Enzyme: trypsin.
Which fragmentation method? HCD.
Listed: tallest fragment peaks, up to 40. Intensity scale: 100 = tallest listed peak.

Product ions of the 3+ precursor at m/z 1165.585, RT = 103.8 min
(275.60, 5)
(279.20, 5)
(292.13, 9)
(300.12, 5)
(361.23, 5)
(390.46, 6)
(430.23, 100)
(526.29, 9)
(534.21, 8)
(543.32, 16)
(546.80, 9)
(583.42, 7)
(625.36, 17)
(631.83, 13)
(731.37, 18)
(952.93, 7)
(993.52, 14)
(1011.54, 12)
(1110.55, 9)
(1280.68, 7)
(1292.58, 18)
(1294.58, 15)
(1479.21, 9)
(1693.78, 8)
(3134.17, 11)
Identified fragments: 430.23 y4+ | 1292.58 y12+ | 731.37 y7+ | 625.36 b6+ | 543.32 y5+ | 993.52 b10-H2O+ | 1011.54 b10+ | 526.29 y5-NH3+ | 292.13 int YQ | 1693.78 y16+ | 1280.68 b13-H2O+ | 300.12 int PDS
Ranking:
1. VPDSLIVADTVTSVYQISQSVGC[+57.0215]C[+57.0215]AIGMIPDAK (weak, 60%)
Observed mass: 3493.733 Da